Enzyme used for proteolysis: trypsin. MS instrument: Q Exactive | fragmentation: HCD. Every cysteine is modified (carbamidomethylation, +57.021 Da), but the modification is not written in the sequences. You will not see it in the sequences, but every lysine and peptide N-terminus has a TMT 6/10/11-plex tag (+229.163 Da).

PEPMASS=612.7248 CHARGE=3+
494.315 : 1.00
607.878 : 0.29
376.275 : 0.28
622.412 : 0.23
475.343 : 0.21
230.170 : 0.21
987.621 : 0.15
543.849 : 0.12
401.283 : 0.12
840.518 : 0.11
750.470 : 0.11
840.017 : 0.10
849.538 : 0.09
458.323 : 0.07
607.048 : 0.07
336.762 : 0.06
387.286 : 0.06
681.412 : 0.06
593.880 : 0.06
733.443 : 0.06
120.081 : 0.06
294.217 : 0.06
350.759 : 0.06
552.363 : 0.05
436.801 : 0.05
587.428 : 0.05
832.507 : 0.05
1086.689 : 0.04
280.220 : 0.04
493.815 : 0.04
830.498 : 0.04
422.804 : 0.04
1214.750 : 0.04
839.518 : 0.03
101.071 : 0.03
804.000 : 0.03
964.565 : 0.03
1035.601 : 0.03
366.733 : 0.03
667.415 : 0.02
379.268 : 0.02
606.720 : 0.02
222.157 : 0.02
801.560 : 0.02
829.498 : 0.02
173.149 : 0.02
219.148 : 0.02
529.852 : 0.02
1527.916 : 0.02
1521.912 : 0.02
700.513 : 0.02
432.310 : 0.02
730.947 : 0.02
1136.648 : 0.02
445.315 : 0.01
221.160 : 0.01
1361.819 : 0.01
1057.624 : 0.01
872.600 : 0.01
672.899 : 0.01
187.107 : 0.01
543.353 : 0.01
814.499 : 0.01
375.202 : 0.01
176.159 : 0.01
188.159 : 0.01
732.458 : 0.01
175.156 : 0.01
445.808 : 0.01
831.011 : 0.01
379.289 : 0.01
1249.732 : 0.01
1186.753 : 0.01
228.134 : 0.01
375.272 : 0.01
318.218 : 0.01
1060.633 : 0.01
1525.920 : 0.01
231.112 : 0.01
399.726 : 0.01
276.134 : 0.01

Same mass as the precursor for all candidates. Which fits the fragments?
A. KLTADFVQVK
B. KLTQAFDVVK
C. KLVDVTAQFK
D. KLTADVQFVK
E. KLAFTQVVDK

(D)
Matching b and y ions: 20 for A, 14 for B, 8 for C, 26 for D and 8 for E.

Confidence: 99%
Assigned peaks:
imm Q 101.071
imm F 120.081
internal VQ 228.134
cleaved tag 230.170
internal QF 276.134
b1^2 294.217
b2^2 350.759
internal VQF 375.202
y1 376.275
b3^2 401.283
b4^2 436.801
y2 475.343
b5^2 494.315
b6^2 543.849
b1 587.428
parent-H2O^3 606.720
parent-NH3^3 607.048
b7^2 607.878
y3 622.412
b8-NH3^2 672.899
b8^2 681.412
b2 700.513
b9^2 730.947
y4-H2O 732.458
y4-NH3 733.443
y4 750.470
b3 801.560
y5-NH3 832.507
y5 849.538
b4 872.600
y6 964.565
b5 987.621
y7 1035.601
b6 1086.689
y8 1136.648
a7 1186.753
b7 1214.750
y9 1249.732
b8 1361.819